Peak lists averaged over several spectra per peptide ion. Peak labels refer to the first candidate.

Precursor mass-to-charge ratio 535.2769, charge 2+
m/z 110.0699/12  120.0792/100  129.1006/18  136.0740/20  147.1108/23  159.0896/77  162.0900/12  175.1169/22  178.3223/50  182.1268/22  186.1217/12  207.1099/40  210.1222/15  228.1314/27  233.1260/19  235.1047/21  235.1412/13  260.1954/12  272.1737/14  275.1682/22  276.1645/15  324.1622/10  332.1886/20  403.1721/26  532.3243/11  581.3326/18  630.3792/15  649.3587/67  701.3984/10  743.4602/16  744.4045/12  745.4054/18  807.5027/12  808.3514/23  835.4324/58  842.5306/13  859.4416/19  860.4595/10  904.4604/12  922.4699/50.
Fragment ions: 120.0792 = Imm-F, 129.1006 = y1-18, 147.1108 = y1, 159.0896 = Imm-W, 207.1099 = a2, 235.1047 = b2, 275.1682 = y2, 332.1886 = y3, 403.1721 = b3-18, 649.3587 = y6, 835.4324 = y7, 904.4604 = y8-18, 922.4699 = y8
Peptide: FSWLGFGQK (confidence 0.99)
Modifications: none | Formula: C53H72N12O12 | Monoisotopic mass: 1068.5393 Da | Intensity explained: 54% | Backbone bonds with an ion: 6 of 8 | Species: Escherichia coli | Order not fixed by the main ion series: L4-F6

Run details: The origin of the sample is Escherichia coli. Fragmentation: HCD.